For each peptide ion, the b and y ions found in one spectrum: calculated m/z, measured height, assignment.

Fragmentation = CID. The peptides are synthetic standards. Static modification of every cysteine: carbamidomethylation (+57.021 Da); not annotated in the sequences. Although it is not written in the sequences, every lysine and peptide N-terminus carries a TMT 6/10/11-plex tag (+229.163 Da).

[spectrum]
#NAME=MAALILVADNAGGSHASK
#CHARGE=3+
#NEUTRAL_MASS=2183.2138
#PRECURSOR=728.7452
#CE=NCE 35
Product m/z,RA (%),annotation
267.676,1,y(3)(2+)
336.206,29,y(4)(2+)
361.211,7,b(1)
376.276,84,y(1)
379.722,3,y(5)(2+)
408.232,4,y(6)(2+)
432.248,15,b(2)
436.743,24,y(7)(2+)
463.308,75,y(2)
472.262,32,y(8)(2+)
503.285,32,b(3)
529.283,56,y(9)(2+)
534.345,79,y(3)
586.797,15,y(10)(2+)
616.369,100,b(4)
622.315,24,y(11)(2+)
671.404,74,y(4)
758.436,23,y(5)
784.933,13,y(14)(2+)
815.457,25,y(6)
825.945,47,b(15)(2+)
841.475,14,y(15)(2+)
842.537,78,b(6)
861.464,62,b(16)(2+)
872.479,80,y(7)
876.994,17,y(16)(2+)
904.980,87,b(17)(2+)
912.512,7,y(17)(2+)
941.606,42,b(7)
943.516,21,y(8)
1012.643,21,b(8)
1057.559,15,y(9)
1127.670,34,b(9)
1172.586,10,y(10)
1241.713,6,b(10)
1243.623,13,y(11)
1312.750,13,b(11)
1342.691,3,y(12)
1369.771,3,b(12)
1426.793,2,b(13)
1455.775,1,y(13)
1513.825,6,b(14)

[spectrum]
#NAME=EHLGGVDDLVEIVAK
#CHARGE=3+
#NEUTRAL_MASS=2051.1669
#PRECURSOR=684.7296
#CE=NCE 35
Product m/z,RA (%),annotation
376.276,26,y(1)
447.313,49,y(2)
469.251,2,b(7)(2+)
526.764,13,b(8)(2+)
546.381,35,y(3)
583.306,18,b(9)(2+)
609.356,1,b(3)
632.840,21,b(10)(2+)
659.465,12,y(4)
666.377,2,b(4)
697.362,45,b(11)(2+)
753.904,59,b(12)(2+)
788.508,16,y(5)
803.438,100,b(13)(2+)
838.956,61,b(14)(2+)
887.576,4,y(6)
1264.673,1,b(10)

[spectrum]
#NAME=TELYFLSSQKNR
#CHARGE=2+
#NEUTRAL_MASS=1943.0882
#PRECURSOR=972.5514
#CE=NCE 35
Product m/z,RA (%),annotation
331.218,31,b(1)
460.260,88,b(2)
573.345,69,b(3)
604.851,12,y(8)(2+)
646.420,19,y(3)
686.383,12,y(9)(2+)
736.408,100,b(4)
742.925,19,y(10)(2+)
774.478,19,y(4)
807.446,6,y(11)(2+)
828.474,19,b(10)(2+)
861.510,50,y(5)
883.476,88,b(5)
885.496,69,b(11)(2+)
948.542,94,y(6)
996.560,38,b(6)
1061.626,56,y(7)
1083.592,19,b(7)
1208.695,75,y(8)
1371.758,50,y(9)
1484.842,38,y(10)
1613.885,19,y(11)
1769.984,19,b(11)

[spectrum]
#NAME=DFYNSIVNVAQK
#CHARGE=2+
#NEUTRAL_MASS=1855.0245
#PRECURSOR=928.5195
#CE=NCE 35
Product m/z,RA (%),annotation
345.197,35,b(1)
376.276,36,y(1)
492.266,32,b(2)
504.334,36,y(2)
575.371,81,y(3)
655.329,37,b(3)
674.440,31,y(4)
769.372,53,b(4)
788.483,95,y(5)
856.404,64,b(5)
887.551,100,y(6)
969.488,65,b(6)
1000.635,33,y(7)
1068.556,78,b(7)
1087.667,44,y(8)
1182.599,52,b(8)
1201.710,43,y(9)
1281.668,60,b(9)
1352.705,29,b(10)
1364.774,24,y(10)
1480.763,20,b(11)
1511.842,24,y(11)

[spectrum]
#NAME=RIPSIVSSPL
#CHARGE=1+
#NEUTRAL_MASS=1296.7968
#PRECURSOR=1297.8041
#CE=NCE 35
Product m/z,RA (%),annotation
386.271,31,b(1)
499.355,31,b(2)
502.287,2,y(5)
596.408,3,b(3)
683.440,13,b(4)
702.403,2,y(7)
796.524,21,b(5)
799.456,21,y(8)
895.593,28,b(6)
912.540,18,y(9)
982.625,40,b(7)
1069.657,81,b(8)
1166.709,100,b(9)